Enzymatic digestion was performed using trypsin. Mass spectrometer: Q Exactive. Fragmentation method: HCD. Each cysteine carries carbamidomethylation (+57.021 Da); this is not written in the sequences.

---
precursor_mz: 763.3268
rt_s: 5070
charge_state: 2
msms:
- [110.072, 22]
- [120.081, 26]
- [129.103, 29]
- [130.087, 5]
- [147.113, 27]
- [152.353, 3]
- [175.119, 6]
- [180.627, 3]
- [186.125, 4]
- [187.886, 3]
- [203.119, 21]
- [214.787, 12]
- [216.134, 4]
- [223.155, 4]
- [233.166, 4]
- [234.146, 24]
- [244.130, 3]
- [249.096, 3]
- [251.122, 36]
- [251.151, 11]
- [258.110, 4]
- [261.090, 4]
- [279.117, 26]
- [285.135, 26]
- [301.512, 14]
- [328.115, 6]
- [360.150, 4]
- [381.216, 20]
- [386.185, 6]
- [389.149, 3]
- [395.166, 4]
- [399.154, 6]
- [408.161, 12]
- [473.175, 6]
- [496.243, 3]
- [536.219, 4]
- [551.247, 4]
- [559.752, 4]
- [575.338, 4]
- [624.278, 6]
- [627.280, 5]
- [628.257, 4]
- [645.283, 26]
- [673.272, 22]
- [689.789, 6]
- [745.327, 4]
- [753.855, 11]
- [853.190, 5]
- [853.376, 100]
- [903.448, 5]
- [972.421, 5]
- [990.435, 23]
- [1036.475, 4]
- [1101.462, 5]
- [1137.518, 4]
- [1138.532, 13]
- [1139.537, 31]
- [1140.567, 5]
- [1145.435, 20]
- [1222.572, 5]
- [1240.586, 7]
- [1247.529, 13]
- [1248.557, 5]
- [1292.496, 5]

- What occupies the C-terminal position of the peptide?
  The residue is lysine (K).

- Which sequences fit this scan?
  FMEQHPEMDFSK - very strong, 99%

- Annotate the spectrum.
  110.072 imm H; 120.081 imm F; 129.103 y(1)-H2O; 130.087 y(1)-NH3; 147.113 y(1); 216.134 y(2)-H2O; 234.146 y(2); 251.122 a(2); 258.110 int. EQ; 261.090 int. ME; 279.117 b(2); 381.216 y(3); 389.149 int. MEQ; 395.166 int. EQH; 408.161 b(3); 496.243 y(4); 536.219 b(4); 551.247 y(9)-NH3^2; 559.752 y(9)^2; 624.278 y(10)^2; 627.280 y(5); 645.283 a(5); 673.272 b(5); 689.789 y(11)^2; 853.376 y(7); 972.421 y(8)-H2O; 990.435 y(8); 1101.462 y(9)-NH3; 1145.435 b(9); 1247.529 y(10); 1292.496 b(10)

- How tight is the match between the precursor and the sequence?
  The calculated value is m/z 763.3261, and the resulting error is +0.9 ppm.